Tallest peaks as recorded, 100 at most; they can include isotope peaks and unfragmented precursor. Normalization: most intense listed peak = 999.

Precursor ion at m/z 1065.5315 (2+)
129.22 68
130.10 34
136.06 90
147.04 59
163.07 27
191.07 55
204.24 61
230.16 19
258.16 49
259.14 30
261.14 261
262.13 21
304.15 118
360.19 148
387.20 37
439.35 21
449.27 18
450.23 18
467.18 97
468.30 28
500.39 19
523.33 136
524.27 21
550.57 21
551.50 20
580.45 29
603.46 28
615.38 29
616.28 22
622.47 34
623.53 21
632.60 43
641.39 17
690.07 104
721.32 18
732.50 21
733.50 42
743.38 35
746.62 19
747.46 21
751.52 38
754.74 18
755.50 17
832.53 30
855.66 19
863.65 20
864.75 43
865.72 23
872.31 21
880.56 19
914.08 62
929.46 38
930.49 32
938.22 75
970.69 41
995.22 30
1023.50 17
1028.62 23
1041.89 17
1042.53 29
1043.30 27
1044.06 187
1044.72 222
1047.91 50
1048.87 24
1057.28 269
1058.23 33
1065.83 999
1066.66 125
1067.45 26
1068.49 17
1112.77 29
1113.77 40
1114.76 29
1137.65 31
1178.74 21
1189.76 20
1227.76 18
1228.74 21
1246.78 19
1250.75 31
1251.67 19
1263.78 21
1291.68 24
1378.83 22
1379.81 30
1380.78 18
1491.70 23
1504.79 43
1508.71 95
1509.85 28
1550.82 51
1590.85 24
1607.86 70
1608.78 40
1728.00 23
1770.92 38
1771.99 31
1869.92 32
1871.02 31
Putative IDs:
- [+43.0058]-FLYLGDDRNIEEVYVGGK (confidence 0.80)
- none of these (confidence 0.20)
Observed mass: 2129.048 Da
Marked peaks: y(3) (261.14), y(4) (360.19), y(5) (523.33), b(2) (304.15), y(12) 2+ (690.07), b(3) (467.18), b(12) (1508.71), imm. Y (136.06), b(13) (1607.86), y(16) 2+ (914.08), y(2) (204.24), y(1) (147.04), b(1) (191.07), y(14) (1550.82), y(11) 2+ (632.60), y(17) 2+ (970.69), b(13) isotope (1608.78), b(14) (1770.92), y(7) (751.52), y(6) (622.47), b(15) (1869.92), b(15) isotope (1871.02), b(10) (1250.75), b(9) (1137.65), b(14) isotope (1771.99), y(15) 2+ (832.53), b(4) (580.45), b(12) isotope (1509.85), b(3) isotope (468.30), a(1) (163.07), b(12)-NH3 (1491.70), y(12) (1378.83), y(5) isotope (524.27), y(13) 2+ (747.46), y(11) (1263.78), a(3) (439.35), b(10) isotope (1251.67), y(8) (880.56), b(3)-NH3 (450.23), b(3)-H2O (449.27), b(8) (1023.50)

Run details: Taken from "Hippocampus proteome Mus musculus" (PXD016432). The sample material stems from Mus musculus. Hippocampus total protein extracted, in-solution digested with trypsin/LysC; nanoLC C18 gradient 3–40% acetonitrile over 50 min, Orbitrap Fusion, data-dependent top-40 CID/HCD; MaxQuant label-free quantification. Digestion of the proteins employed trypsin. The measurements used Orbitrap Fusion ETD as the mass spectrometer and HCD for fragmentation. Expect fragment mass errors of up to 0.5 m/z.